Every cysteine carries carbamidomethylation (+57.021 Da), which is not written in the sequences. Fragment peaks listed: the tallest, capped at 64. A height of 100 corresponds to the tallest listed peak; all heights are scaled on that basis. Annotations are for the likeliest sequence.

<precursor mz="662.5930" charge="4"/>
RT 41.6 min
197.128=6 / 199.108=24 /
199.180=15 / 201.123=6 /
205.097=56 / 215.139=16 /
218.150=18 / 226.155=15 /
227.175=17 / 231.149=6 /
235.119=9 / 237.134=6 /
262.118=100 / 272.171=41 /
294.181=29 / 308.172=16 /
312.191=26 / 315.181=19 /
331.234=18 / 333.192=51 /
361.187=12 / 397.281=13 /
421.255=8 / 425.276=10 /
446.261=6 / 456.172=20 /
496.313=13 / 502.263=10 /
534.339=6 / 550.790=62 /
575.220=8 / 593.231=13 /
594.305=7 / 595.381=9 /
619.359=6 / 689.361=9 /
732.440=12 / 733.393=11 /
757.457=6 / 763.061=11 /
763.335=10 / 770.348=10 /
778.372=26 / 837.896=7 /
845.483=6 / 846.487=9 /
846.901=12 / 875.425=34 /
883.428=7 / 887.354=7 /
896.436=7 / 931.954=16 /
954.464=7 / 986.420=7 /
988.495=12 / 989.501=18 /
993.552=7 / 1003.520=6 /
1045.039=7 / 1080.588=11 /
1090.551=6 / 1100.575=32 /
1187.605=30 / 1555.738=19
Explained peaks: b3+ (262.118) | y10++ (550.790) | b2+ (205.097) | a4+ (333.192) | y8+ (875.425) | y10+ (1100.575) | internal PTL-H2O (294.181) | y14++ (778.372) | internal PTL (312.191) | internal PT (199.108) | internal PEND (456.172) | y14+ (1555.738) | y3+ (331.234) | y2+ (218.150) | internal LI (227.175) | y17++ (931.954) | internal AVH (308.172) | internal TL (215.139) | internal PK (226.155) | internal LI-CO (199.180) | internal LIAV (397.281) | internal PTLIA (496.313) | y15++ (846.901) | b4+ (361.187) | y18++ (988.495) | y21+++ (763.061) | y9++ (502.263) | internal PTLI (425.276) | internal PTLIAV (595.381) | internal HP (235.119) | y6+ (689.361) | internal IAVH (421.255) | y15-H2O++ (837.896) | y19++ (1045.039) | y16++ (896.436) | internal VP (197.128) | y4+ (446.261) | y2-NH3+ (201.123) | internal VH (237.134) | y9+ (1003.520)
What it could be: {"GFGVPTLIAVHPENDPKGEGWDIAK": 0.99}
Theoretical neutral mass: 2646.3442 Da; Error: -0.5 ppm; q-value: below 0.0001; From protein: Ketol-acid reductoisomerase (NADP(+)) (ilvC, B6EP33); Observed mass: 2646.343 Da; Order not fixed by the main ion series: G1-F2, P5-T6, P12-D15, G18-E19, G20-W21, A24-K25

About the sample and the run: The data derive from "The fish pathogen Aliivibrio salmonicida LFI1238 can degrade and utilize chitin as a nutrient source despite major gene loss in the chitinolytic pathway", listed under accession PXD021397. The specimen is from Aliivibrio salmonicida LFI1238. Digestion of the proteins employed trypsin. These are HCD spectra acquired on Q Exactive.